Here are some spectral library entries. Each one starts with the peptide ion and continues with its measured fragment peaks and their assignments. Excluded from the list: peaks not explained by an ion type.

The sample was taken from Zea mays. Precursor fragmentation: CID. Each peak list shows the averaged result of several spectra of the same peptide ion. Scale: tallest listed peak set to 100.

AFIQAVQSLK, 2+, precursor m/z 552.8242
191.114 5 a2
219.107 7 b2
242.145 5 int IQ
261.155 4 int FI
313.181 5 int IQA
329.181 2 int QSL
332.189 4 b3
347.226 10 y3
378.219 3 y7-H2O²⁺
389.216 3 int FIQ
412.244 2 int IQAV
427.223 2 int QAVQ
457.264 6 y4-H2O
458.257 8 y4-NH3
460.245 2 b4
475.279 19 y4
514.255 3 b5-NH3
515.250 1 b5-NH3 isotope
531.282 4 b5
574.345 27 y5
628.346 3 y6-NH3
630.349 2 b6
645.383 83 y6
755.429 13 y7-H2O
756.413 49 y7-NH3
773.440 100 y7
868.510 2 y8-H2O
869.493 6 y8-NH3
886.523 62 y8
1033.588 2 y9
Confidence: 99%

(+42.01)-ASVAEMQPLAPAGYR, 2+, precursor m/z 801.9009
201.084 3 b2
282.147 21 b3-H2O
300.159 40 b3
371.192 48 b4
500.243 34 b5
563.305 28 y5
564.316 3 y5 isotope
617.320 2 y6-NH3
631.293 12 b6
634.347 16 y6
747.419 2 y7
827.427 2 y8-NH3
844.482 100 y8
955.512 11 y9-NH3
972.538 18 y9
1103.578 29 y10
1214.608 2 y11-H2O
1215.562 2 y11-NH3
1232.614 13 y11
1303.649 3 y12
Confidence: 99%

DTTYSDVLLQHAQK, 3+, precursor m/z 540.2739
300.111 27 b3-H2O
346.204 19 y3
467.169 20 int TYSD
483.258 39 y4
569.806 58 y10²⁺
611.318 57 y5
651.339 50 y11²⁺
701.861 71 y12²⁺
724.402 100 y6
837.484 84 y7
936.551 15 y8
1051.577 16 y9
1138.607 28 y10
Confidence: 99%